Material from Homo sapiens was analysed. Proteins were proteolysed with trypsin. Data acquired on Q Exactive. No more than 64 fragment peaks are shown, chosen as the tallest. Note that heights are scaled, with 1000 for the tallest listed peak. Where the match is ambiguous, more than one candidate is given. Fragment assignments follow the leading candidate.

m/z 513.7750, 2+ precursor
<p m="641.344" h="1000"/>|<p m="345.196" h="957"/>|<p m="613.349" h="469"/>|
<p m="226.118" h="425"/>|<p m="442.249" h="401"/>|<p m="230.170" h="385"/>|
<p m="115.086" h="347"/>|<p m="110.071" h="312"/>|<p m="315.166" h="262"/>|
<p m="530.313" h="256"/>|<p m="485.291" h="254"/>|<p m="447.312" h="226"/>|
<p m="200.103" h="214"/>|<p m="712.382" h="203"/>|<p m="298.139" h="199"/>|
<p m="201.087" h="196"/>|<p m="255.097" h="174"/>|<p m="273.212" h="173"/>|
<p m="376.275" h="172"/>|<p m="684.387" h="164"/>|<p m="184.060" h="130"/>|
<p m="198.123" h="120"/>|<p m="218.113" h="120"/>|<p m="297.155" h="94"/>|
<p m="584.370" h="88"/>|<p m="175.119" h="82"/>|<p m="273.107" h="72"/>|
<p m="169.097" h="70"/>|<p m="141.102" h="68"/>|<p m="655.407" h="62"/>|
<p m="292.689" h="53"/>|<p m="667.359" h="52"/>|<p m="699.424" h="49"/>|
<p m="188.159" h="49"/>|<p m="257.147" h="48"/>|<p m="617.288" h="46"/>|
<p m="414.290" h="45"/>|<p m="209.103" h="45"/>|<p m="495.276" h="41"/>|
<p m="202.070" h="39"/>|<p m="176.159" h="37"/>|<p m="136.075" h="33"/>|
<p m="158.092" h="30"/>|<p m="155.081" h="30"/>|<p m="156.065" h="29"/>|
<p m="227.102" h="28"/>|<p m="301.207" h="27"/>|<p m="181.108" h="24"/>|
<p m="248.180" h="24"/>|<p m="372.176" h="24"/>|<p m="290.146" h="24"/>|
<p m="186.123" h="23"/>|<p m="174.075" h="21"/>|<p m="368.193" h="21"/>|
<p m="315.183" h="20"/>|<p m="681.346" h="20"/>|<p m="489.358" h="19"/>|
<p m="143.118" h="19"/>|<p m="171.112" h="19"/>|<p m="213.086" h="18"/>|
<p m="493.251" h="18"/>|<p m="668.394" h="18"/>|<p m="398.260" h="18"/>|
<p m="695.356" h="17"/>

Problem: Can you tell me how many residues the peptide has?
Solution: It has 8 residues.

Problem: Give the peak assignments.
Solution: 218.113 y2 +QA, 315.166 y3 +P, 345.196 b1 +[TMT6plex]-D, 442.249 b2 +P, 641.344 b4 +AQ, 712.382 b5 +A, 200.103 y2-H2O, 201.087 y2-NH3, 297.155 y3-H2O, 298.139 y3-NH3, 368.193 y4-H2O, 495.276 b3-H2O, 695.356 b5-NH3, 485.291 a3, 613.349 a4, 684.387 a5, 141.102 PA-CO internal, 169.097 PA internal, 198.123 PQ-CO internal, 226.118 PQ internal, 230.170 intact tag

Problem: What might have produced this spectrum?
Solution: [TMT6plex]-DPAQAPQA
How sure: 0.98
Lower-ranked matches: -